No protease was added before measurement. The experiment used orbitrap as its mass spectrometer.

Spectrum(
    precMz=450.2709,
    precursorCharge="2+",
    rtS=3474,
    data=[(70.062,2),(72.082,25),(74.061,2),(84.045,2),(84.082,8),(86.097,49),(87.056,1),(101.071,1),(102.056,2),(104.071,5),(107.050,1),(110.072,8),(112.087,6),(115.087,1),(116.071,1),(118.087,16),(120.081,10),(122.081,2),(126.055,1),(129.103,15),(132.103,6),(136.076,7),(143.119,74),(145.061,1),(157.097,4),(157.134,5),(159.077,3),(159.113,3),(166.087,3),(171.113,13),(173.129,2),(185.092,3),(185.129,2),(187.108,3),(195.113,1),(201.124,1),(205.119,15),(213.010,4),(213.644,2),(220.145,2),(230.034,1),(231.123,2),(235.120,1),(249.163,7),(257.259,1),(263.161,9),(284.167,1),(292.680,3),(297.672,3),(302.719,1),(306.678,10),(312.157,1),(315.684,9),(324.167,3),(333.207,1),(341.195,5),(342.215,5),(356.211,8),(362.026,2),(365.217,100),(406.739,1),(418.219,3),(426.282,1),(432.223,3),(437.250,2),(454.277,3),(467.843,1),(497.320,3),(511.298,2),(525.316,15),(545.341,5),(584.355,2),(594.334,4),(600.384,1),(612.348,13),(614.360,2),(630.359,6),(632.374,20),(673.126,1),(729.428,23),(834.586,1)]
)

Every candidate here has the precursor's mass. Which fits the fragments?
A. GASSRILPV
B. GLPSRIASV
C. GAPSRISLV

It is B, GLPSRIASV. Match counts for b and y ions: 1 for A, 8 for B and 1 for C.

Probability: 0.99
Explained peaks: imm V 72.082, imm L/I 86.097, imm R-NH3 112.087, y1 118.087, a2 143.119, int. PS-CO 157.097, int. IA-CO 157.134, int. AS 159.077, b2 171.113, int. PS 185.092, int. IA 185.129, y2-H2O 187.108, y2 205.119, int. PSR 341.195, y7-H2O^2+ 356.211, y7^2+ 365.217, int. LPSR 454.277, b5 511.298, int. PSRIA 525.316, y5 545.341, int. PSRIAS 612.348, y6-H2O 614.360, y6 632.374, y7 729.428